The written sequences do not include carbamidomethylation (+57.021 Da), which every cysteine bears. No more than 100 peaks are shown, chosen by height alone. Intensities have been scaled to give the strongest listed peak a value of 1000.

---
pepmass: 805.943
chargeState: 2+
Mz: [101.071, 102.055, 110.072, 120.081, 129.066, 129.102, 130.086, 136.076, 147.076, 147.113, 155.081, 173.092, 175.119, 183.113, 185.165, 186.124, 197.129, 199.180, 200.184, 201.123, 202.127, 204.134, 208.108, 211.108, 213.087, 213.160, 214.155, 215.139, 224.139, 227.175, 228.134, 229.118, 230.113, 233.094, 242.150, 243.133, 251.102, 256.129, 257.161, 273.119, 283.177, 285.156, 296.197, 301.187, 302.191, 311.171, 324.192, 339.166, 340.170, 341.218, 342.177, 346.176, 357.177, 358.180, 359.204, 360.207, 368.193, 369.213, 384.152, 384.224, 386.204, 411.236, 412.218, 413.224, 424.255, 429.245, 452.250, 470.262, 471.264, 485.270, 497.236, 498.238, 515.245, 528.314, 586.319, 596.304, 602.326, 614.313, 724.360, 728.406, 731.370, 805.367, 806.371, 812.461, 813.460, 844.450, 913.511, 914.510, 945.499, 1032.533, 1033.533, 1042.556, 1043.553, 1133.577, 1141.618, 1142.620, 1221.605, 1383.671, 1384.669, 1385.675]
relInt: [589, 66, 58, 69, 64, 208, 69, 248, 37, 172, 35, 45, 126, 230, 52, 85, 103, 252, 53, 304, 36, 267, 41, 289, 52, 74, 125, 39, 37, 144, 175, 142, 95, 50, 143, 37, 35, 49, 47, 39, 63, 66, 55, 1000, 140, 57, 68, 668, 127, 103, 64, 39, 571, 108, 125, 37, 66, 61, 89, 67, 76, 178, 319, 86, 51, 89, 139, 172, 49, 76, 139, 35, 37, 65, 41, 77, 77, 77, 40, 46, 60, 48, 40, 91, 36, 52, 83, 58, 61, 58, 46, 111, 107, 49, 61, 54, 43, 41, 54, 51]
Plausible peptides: {"EVQLVETGGGLVQPGK": "99%"}
Molecular formula: C70H119N19O24
Monoisotopic mass: 1609.8675 Da
Intensity explained: 65%
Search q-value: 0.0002
Measured neutral mass: 1609.871 Da
Peak labels:
147.11 → y(1)
204.13 → y(2)
301.19 → y(3)
429.25 → y(4)
528.31 → y(5)
812.46 → y(9)
913.51 → y(10)
1042.56 → y(11)
1141.62 → y(12)
229.12 → b(2)
357.18 → b(3)
470.26 → b(4)
129.10 → y(1)-H2O
130.09 → y(1)-NH3
186.12 → y(2)-H2O
283.18 → y(3)-H2O
411.24 → y(4)-H2O
412.22 → y(4)-NH3
211.11 → b(2)-H2O
339.17 → b(3)-H2O
452.25 → b(4)-H2O
102.06 → a(1)
201.12 → a(2)
155.08 → PG internal
185.17 → LV-CO internal
213.16 → LV internal
214.16 → QL-CO internal
228.13 → VQ internal
242.15 → QL internal
273.12 → TGGG internal
285.16 → GGGL internal
341.22 → VQL internal
101.07 → imm Q
202.13 → a(2) M+1
302.19 → y(3) M+1
340.17 → b(3)-H2O M+1
358.18 → b(3) M+1
413.22 → y(4)-NH3 M+1
471.26 → b(4) M+1
813.46 → y(9) M+1
914.51 → y(10) M+1
1043.55 → y(11) M+1
1142.62 → y(12) M+1

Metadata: This one is from Rattus norvegicus. The sample: method: nanoLC-MS/MS, data-dependent acquisition, label-free. enzyme=trypsin.